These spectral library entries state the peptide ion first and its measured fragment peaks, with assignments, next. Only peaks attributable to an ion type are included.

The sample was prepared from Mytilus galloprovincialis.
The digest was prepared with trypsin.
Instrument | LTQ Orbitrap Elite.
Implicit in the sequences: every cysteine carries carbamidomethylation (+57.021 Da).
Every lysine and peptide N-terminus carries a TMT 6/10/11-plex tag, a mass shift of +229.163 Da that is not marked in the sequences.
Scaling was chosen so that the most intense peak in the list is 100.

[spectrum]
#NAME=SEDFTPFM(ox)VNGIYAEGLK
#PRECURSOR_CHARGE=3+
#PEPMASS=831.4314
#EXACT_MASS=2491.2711
120.081;23.9 <imm(F)>,
136.075;30.0 <imm(Y)>,
230.170;65.3 <cleaved tag>,
317.202;7.1 <b1>,
376.275;27.6 <y1>,
446.245;11.8 <b2>,
546.380;36.2 <y3>,
561.271;100.0 <b3>,
657.413;5.1 <y4-H2O>,
675.424;19.4 <y4>,
680.344;18.5 <a4>,
708.338;70.7 <b4>,
746.459;34.5 <y5>,
781.393;26.8 <a5>,
791.377;31.4 <b5-H2O>,
809.386;99.7 <b5>,
909.528;23.8 <y6>,
1053.500;13.2 <b7>,
1079.636;30.2 <y8>
Probability correct: 99%

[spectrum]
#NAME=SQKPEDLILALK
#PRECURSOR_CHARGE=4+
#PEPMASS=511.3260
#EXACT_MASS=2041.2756
230.170;14.1 <cleaved tag>,
342.130;5.0 <internal PED>,
376.276;26.1 <y1>,
489.359;22.4 <y2>,
560.396;27.7 <y3>,
673.481;14.9 <y4>,
802.517;10.8 <b3>,
1143.641;100.0 <b6>,
1256.724;24.8 <b7>,
1369.813;6.9 <b8>
Probability correct: 99%